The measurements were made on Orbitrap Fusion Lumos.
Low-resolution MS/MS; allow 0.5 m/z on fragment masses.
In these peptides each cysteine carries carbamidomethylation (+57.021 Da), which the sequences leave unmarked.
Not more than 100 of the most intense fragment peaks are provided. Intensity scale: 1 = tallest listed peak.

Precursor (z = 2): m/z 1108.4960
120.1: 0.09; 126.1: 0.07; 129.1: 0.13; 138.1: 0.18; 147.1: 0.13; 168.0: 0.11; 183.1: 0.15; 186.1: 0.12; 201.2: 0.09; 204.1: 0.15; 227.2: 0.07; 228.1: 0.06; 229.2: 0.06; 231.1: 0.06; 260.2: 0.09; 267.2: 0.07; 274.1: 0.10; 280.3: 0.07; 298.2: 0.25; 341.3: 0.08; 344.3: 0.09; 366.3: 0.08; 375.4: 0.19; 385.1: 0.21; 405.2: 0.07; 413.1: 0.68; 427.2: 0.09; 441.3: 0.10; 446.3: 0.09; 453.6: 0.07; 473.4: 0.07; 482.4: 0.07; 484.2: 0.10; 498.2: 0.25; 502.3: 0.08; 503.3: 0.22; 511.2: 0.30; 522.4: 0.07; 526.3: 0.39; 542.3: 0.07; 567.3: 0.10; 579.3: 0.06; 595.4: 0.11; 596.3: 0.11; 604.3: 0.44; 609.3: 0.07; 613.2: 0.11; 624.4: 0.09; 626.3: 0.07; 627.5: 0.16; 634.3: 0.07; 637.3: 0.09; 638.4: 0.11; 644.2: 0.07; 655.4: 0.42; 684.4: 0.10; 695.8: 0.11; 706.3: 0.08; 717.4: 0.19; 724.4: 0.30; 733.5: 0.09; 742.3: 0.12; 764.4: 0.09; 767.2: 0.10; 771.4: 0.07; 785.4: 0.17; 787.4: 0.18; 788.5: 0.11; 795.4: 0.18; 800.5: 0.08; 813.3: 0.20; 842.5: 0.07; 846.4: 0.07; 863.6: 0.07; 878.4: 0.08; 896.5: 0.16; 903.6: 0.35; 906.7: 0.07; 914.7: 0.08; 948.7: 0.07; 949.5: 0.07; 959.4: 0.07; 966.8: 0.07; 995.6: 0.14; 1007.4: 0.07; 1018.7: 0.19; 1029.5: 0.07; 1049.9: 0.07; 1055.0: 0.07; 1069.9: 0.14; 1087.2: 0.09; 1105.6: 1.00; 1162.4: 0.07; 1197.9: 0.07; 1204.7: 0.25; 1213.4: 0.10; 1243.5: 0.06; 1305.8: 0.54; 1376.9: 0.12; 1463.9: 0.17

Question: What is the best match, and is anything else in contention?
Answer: S(ph)LDDLESATVSDGELTGADLK (99%)

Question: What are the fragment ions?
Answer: 147.1 y1, 260.2 y2, 375.4 y3, 446.3 y4, 503.3 y5, 604.3 y6, 717.4 y7, 846.4 y8, 903.6 y9, 1018.7 y10, 1105.6 y11, 1204.7 y12, 1305.8 y13, 1376.9 y14, 1463.9 y15, 511.2 b4, 624.4 b5, 129.1 y1-H2O, 183.1 b2-H3PO4, 298.2 b3-H3PO4, 413.1 b4-H3PO4, 526.3 b5-H3PO4, 655.4 b6-H3PO4, 742.3 b7-H3PO4, 813.3 b8-H3PO4, 914.7 b9-H3PO4, 596.3 a5